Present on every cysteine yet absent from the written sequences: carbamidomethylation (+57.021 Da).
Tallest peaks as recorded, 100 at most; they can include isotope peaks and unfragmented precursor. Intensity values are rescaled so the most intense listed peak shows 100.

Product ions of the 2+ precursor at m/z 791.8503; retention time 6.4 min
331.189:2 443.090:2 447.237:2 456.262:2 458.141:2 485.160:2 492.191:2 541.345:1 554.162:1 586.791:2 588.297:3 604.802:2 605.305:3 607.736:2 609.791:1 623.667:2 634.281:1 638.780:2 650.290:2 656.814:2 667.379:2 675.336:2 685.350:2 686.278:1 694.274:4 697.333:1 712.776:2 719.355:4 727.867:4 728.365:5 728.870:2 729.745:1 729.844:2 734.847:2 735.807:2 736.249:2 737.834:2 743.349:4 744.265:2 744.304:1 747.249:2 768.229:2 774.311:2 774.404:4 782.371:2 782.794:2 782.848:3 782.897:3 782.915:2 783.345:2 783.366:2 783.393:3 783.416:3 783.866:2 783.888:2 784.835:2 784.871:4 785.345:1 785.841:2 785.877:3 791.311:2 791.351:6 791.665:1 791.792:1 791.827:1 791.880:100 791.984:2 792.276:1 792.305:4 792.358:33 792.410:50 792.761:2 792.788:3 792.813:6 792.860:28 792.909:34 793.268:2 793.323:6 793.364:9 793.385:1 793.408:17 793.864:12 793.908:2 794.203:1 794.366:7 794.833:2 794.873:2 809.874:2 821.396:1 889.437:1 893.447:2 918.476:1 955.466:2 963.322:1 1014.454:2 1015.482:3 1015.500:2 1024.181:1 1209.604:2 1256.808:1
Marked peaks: 588.297 -> y5, 675.336 -> y6, 774.404 -> y7, 889.437 -> y8, 458.141 -> b5, 694.274 -> b7, 609.791 -> y11-H2O++, 782.848 -> parent-H2O++, 783.345 -> parent-H2O++ M+1
Proposed sequence: DSSGQ(-nh3)HVDVSPTSQR (prob. 0.35)

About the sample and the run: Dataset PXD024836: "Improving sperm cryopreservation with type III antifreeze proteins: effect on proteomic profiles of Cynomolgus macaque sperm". Digestion enzyme: trypsin. The mass spectrometer was timsTOF Pro.